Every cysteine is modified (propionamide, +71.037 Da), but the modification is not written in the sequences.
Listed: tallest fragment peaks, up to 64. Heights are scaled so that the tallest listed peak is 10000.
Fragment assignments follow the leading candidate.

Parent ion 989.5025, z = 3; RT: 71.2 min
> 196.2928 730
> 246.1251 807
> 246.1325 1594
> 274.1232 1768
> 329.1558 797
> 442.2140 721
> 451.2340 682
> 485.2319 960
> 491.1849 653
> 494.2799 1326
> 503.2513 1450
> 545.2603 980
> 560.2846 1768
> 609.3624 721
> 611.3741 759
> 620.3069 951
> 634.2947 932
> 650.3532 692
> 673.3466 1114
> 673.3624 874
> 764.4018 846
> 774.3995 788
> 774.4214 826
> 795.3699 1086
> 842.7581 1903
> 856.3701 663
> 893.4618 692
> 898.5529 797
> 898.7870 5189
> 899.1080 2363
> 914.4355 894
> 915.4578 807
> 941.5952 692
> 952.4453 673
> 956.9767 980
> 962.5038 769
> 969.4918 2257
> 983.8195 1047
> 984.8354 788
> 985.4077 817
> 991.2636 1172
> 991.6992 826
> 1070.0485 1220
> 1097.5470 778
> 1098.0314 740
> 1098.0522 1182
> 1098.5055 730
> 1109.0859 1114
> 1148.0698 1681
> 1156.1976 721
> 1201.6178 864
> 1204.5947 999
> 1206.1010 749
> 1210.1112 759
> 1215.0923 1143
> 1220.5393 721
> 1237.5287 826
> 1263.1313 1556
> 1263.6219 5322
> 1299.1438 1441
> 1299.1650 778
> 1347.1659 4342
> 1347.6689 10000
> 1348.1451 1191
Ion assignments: 1347.6689 is y(28)²⁺ 13C, 1347.1659 is y(28)²⁺, 274.1232 is b(2), 560.2846 is y(4), 1263.1313 is y(26)²⁺, 795.3699 is b(9), 983.8195 is precursor-NH3³⁺, 673.3624 is y(5), 1201.6178 is y(10), 764.4018 is y(13)²⁺, 246.1251 is a(2), 1206.1010 is y(25)-NH3²⁺, 442.2140 is b(4)
Proposed sequence: CVPAPGAGASGGTSPSATQPNPAVFIFEHK - 60%
Measured neutral mass: 2965.486 Da

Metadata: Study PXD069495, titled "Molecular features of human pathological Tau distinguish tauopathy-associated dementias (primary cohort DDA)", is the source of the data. Sample: Homo sapiens. Experimental condition: material: cerebral cortex; clinical group: chronic traumatic encephalopathy; extract: sarkosyl-insoluble fraction. The protease used was trypsin. Instrument for these spectra: timsTOF Pro.